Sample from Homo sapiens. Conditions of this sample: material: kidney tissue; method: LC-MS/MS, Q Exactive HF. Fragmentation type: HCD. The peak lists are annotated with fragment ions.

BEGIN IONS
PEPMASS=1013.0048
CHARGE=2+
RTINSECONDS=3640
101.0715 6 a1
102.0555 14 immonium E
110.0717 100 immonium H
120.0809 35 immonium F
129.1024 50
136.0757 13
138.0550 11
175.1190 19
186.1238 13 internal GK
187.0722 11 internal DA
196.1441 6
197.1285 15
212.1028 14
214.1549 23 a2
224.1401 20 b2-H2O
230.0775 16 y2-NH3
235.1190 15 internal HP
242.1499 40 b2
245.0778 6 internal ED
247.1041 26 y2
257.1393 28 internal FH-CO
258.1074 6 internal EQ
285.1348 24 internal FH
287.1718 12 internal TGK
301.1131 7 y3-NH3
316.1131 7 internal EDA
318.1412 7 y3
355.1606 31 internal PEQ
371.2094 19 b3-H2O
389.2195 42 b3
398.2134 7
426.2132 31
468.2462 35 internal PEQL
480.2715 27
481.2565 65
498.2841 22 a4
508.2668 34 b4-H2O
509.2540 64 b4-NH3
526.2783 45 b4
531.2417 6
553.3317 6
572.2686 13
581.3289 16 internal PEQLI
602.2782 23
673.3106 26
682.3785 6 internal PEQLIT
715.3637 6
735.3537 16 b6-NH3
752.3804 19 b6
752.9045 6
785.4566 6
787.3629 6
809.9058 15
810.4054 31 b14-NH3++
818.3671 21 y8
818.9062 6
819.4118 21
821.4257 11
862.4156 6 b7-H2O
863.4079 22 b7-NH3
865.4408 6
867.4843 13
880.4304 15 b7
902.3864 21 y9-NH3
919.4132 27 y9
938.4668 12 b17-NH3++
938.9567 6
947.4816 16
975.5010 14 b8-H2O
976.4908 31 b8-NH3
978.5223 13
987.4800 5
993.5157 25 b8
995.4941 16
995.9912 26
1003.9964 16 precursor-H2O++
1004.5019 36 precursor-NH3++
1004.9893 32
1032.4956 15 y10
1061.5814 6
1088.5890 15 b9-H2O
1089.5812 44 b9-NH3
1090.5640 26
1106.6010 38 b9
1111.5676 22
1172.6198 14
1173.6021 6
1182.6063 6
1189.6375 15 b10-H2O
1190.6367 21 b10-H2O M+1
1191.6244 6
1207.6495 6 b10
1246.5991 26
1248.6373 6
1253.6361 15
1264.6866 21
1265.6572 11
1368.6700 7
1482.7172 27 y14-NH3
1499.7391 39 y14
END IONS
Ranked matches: {"QLFHPEQLITGKEDAANN": 0.70, "QIFHPEQLITGKEDAANN": 0.25}
Leucine and isoleucine cannot be told apart here.